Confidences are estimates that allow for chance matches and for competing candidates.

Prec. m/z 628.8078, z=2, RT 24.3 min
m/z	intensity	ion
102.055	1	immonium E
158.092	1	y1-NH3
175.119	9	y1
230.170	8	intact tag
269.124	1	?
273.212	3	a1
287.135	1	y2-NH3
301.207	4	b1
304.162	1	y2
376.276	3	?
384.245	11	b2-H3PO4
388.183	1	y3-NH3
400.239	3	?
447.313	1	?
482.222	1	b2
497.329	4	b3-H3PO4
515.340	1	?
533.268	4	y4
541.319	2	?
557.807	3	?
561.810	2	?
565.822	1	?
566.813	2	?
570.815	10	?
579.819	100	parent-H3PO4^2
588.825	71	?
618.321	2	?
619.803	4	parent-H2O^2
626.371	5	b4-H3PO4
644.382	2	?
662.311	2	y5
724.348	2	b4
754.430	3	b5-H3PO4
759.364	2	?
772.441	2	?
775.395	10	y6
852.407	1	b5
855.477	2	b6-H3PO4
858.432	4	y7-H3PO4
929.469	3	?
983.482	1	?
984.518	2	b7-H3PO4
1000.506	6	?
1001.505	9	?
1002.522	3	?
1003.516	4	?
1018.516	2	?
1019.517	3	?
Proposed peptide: [TMT6plex]-AT[Phospho]LEQTER - 99%
Modifications: a TMT 6/10/11-plex tag on the N-terminus and phosphorylation on T2
Formula: C46[13C]4H87N13[15N]O21P
Precursor error: -0.2 ppm
Bonds covered: 7 of 7
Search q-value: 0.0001
Order not shown by the fragments: none

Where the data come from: Source species: Mus musculus. Recorded for this sample: strain: C57BL/6J; material: quadriceps muscle; extract: TiO2 phosphopeptide enrichment (acetyl-lysine flow-through); sex: male; mixed groups: young, aged, aged + Corylin, pooled reference. Peptides were produced with trypsin as the protease. MS/MS acquired on Orbitrap Fusion Lumos.